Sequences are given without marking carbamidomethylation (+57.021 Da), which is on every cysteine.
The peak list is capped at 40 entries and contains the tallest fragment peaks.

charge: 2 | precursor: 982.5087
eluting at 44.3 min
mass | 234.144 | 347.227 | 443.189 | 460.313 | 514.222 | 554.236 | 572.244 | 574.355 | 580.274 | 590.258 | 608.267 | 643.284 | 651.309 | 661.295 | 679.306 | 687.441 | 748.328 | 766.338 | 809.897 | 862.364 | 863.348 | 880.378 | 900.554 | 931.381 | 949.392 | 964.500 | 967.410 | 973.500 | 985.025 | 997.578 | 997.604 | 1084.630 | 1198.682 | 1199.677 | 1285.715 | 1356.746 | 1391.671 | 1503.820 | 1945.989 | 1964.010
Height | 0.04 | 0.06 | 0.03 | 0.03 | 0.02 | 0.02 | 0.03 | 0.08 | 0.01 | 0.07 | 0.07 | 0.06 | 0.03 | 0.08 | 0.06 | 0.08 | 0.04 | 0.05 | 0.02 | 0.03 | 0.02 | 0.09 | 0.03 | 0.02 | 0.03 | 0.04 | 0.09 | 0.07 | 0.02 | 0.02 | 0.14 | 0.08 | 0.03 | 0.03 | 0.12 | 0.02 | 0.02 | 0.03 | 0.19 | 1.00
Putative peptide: GGSASTFASNSPGGVINLISK
How sure: low
Alternatives: GGSASTFASNSPGGVINLLSK (low)
Observed mass: 1963.003 Da
Fragment ions for the leading candidate: 234.14 [y2]; 347.23 [y3]; 460.31 [y4]; 574.36 [y5]; 687.44 [y6]; 900.55 [y9]; 997.60 [y10]; 1084.63 [y11]; 1198.68 [y12]; 1285.72 [y13]; 1356.75 [y14]; 1503.82 [y15]; 608.27 [b7]; 679.31 [b8]; 766.34 [b9]; 880.38 [b10]; 967.41 [b11]; 443.19 [b6-H2O]; 590.26 [b7-H2O]; 661.30 [b8-H2O]; 748.33 [b9-H2O]; 862.36 [b10-H2O]; 863.35 [b10-NH3]; 949.39 [b11-H2O]; 580.27 [a7]; 651.31 [a8]; 973.50 [precursor-H2O++]; 1964.01 [precursor]; 1199.68 [y12 isotope]

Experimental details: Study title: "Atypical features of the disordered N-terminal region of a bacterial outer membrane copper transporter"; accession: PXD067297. The sample was sourced from Caulobacter vibrioides NA1000. Conditions of this sample: strain: NA1000; medium: PYE. Proteolysis: trypsin. The peptides were measured on timsTOF Pro.